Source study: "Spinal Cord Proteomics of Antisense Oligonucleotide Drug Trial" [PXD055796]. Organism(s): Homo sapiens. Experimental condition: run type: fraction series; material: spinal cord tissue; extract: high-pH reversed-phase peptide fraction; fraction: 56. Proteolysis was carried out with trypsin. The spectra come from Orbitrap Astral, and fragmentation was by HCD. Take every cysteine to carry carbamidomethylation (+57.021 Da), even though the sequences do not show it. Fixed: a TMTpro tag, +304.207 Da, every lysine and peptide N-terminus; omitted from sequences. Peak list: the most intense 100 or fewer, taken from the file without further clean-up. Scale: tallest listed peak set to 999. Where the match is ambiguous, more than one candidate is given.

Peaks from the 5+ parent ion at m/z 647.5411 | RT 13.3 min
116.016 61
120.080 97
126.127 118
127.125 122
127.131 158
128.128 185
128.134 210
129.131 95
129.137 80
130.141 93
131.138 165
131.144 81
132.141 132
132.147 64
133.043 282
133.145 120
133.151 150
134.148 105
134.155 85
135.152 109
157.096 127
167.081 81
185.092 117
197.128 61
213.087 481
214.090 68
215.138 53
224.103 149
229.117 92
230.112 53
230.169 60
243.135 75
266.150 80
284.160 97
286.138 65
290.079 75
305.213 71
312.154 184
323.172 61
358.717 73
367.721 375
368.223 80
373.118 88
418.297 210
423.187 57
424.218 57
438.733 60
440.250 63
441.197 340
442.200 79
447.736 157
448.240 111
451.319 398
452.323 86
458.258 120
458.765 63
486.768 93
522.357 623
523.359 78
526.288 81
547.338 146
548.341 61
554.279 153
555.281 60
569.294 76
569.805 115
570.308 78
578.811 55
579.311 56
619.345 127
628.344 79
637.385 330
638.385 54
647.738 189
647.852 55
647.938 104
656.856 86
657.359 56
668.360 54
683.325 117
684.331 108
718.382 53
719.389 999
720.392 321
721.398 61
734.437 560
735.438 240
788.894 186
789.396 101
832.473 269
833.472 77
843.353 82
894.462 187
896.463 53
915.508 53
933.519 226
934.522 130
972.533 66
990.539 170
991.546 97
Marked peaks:
ion	m/z
y1	451.319
y2	522.357
y3	637.385
y4	734.437
y4^2	367.721
y5	894.462
y5^2	447.736
y11^2	788.894
b1	418.297
b2	547.338
b4	719.389
b5	832.473
b6	933.519
b7	990.539
y4-H2O^2	358.717
y5-H2O^2	438.733
b6-H2O	915.508
b7-H2O	972.533
internal VG	157.096
internal PS-H2O	167.081
internal PS	185.092
internal VP	197.128
internal PD	213.087
internal LT	215.138
internal DL	229.117
internal EL	243.135
internal PSV-H2O	266.150
internal PSV	284.160
internal GDL	286.138
internal EC	290.079
internal VPD	312.154
internal CPD	373.118
internal PSVGV	440.250
internal EVPD	441.197
internal PDVEL	554.279
internal PSVGVE	569.294
internal PDVELE	683.325
immonium C(cam)	133.043
cleaved tag	305.213
tag reporter	126.127
tag reporter	127.125
tag reporter	127.131
tag reporter	128.128
tag reporter	128.134
tag reporter	129.131
tag reporter	129.137
tag reporter	130.141
tag reporter	131.138
tag reporter	131.144
tag reporter	132.141
tag reporter	132.147
tag reporter	133.145
tag reporter	133.151
tag reporter	134.148
tag reporter	134.155
tag reporter	135.152
internal PD isotope	214.090
y4^2 isotope	368.223
internal EVPD isotope	442.200
y5^2 isotope	448.240
y1 isotope	452.323
y2 isotope	523.359
b2 isotope	548.341
internal PDVEL isotope	555.281
y3 isotope	638.385
b4 isotope	720.392
b4 2nd isotope	721.398
y4 isotope	735.438
y11^2 isotope	789.396
b5 isotope	833.472
b6 isotope	934.522
b7 isotope	991.546
First choice: LEGDLTGPSVGVEVPDVELECPDAK
Assignment confidence: confident
Next best: none found
Modified residues: only the fixed ones
Molecular formula: C128[13C]14H231N29[15N]4O49S
Precursor mass error: +0.6 ppm
Intensity explained: 83%
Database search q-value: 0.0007
From protein: Neuroblast differentiation-associated protein AHNAK (AHNAK, Q09666)
Precursor neutral mass: 3232.669 Da
Residues whose order the peaks leave open: G3-D4, P8-V14, P15-E20